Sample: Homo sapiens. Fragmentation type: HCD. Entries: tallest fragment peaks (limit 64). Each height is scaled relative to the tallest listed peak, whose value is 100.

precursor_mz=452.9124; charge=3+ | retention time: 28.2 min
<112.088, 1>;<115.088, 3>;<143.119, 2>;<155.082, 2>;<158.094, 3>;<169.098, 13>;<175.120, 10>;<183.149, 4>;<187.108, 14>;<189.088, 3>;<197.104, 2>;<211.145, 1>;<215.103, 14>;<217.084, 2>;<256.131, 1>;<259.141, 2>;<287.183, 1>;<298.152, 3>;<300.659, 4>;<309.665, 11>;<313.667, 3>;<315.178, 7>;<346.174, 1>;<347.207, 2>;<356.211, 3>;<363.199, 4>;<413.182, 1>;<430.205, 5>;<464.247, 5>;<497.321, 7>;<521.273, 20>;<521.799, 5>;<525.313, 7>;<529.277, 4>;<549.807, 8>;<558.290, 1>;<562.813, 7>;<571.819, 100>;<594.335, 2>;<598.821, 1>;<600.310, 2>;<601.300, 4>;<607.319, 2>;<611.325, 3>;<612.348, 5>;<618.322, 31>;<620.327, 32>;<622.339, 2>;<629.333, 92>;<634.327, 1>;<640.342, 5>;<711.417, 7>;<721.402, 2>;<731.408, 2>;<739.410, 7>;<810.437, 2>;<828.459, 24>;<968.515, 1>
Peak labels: 571.82 (y11^2), 629.33 (y12^2), 620.33 (y12-18^2), 618.32 (y6), 828.46 (y8), 521.27 (y5), 187.11 (a2), 215.10 (b2), 309.67 (y6^2), 175.12 (y1), 315.18 (TGR internal), 739.41 (b7), 711.42 (a7), 562.81 (y11-18^2), 430.21 (DTGR internal), 464.25 (y4), 300.66 (y6-18^2), 601.30 (y6-17), 363.20 (y3), 183.15 (PL-28 internal), 529.28 (b5), 158.09 (y1-17), 189.09 (TS internal), 313.67 (b6^2), 721.40 (b7-18), 600.31 (y6-18), 731.41 (y7), 259.14 (y2-17), 217.08 (DT internal), 155.08 (PG internal), 112.09 (Imm-R-17), 346.17 (y3-17), 211.15 (PL internal), 256.13 (PGT internal)
Peptide candidates: {"VDTGRPLPGTSTR": "80%", "VDTGRPIPGTSTR": "20%"}
The I/L forms fit the peaks equally well.
Measured neutral mass: 1355.715 Da